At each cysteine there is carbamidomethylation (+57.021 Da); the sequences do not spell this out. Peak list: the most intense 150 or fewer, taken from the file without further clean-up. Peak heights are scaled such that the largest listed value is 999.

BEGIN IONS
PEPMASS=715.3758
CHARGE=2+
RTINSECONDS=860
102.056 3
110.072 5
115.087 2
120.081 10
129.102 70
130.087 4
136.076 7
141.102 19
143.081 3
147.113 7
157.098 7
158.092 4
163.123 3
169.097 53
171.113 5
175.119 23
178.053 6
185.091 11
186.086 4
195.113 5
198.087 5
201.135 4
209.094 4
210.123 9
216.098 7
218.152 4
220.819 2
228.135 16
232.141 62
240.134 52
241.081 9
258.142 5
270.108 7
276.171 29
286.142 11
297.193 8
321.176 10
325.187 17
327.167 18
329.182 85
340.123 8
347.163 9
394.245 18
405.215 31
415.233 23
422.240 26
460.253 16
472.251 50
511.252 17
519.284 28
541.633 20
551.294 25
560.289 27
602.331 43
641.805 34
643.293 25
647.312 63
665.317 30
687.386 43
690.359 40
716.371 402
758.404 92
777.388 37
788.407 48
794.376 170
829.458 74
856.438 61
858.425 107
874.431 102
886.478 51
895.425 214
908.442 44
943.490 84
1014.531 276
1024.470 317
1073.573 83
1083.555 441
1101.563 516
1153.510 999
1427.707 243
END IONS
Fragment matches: 329.182 = y4, 157.098 = b1 +(+27.99)-K, 228.135 = b2 +A, 325.187 = b3 +P, 422.240 = b4 +P, 519.284 = b5 +P, 687.386 = b7 +PA, 829.458 = b9 +AA, 415.233 = b9^2+, 886.478 = b10 +G, 943.490 = b11 +G, 472.251 = b11^2+, 1014.531 = b12 +A, 1101.563 = b13 +S, 551.294 = b13^2+, 143.081 = y2-H2O, 210.123 = b2-H2O, 405.215 = b4-NH3, 1083.555 = b13-H2O, 129.102 = a1, 297.193 = a3, 394.245 = a4, 1073.573 = a13, 186.086 = internal AGG, 198.087 = internal GAS-H2O, 216.098 = internal GAS, 240.134 = internal PAA, 327.167 = internal ASPA, 460.253 = internal PPPPA
Candidates, best first:
  (+27.99)-KAPPPPAAAGGASPAAA, toss-up, 60%
  another sequence or form, toss-up, 40%
Neutral mass: 1428.737 Da

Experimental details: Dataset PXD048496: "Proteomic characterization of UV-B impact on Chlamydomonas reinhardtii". Sample origin: Chlamydomonas reinhardtii. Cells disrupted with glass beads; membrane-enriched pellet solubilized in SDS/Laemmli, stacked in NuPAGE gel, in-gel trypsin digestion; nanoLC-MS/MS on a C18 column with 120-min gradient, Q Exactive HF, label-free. Sample details: material: cells, membrane-enriched pellet; treatment: UV-B; time: 16 h; medium: High Salt Medium. Digestion of the proteins employed trypsin. Spectra were acquired on Q Exactive HF.